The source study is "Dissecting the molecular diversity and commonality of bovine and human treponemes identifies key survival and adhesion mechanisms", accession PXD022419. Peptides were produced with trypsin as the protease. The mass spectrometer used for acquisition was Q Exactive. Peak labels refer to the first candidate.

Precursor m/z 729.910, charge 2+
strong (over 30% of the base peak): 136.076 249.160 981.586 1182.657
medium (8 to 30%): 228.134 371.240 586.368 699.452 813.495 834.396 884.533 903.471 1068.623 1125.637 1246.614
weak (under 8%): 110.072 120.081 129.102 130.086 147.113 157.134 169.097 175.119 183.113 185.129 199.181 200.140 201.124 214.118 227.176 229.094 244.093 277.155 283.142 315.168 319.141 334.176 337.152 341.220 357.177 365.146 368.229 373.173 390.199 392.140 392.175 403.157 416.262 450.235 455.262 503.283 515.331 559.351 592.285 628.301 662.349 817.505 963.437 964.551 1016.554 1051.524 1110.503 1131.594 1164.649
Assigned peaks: 136.08 imm(Y); 157.13 internal IA-CO; 169.10 internal PA; 175.12 y1; 185.13 internal IA; 200.14 internal NI-CO; 228.13 internal NI; 249.16 a2; 277.16 b2; 283.14 internal PAN; 315.17 internal LGGS; 334.18 b3; 341.22 internal IAVG; 416.26 y4; 515.33 y5; 586.37 y6; 699.45 y7; 813.50 y8; 884.53 y9; 964.55 y10-NH3; 981.59 y10; 1068.62 y11; 1125.64 y12; 1164.65 y13-H2O; 1182.66 y13
Putative peptide: YLGGSPANIAVGLAR (secure, 99%)
Modified residues: none | Theoretical neutral mass: 1457.7991 Da | Intensity explained: 75% | Backbone bonds with an ion: 11 of 14 | Measured neutral mass: 1457.805 Da | Order not shown by the fragments: Y1-L2, G12-A14
Another precursor seems to contribute: NVDDLPTLMQSAR (2+, m/z 730.37): 214.12 b2; 592.29 y5; 903.47 y8; 1016.55 y9; 1246.61 y11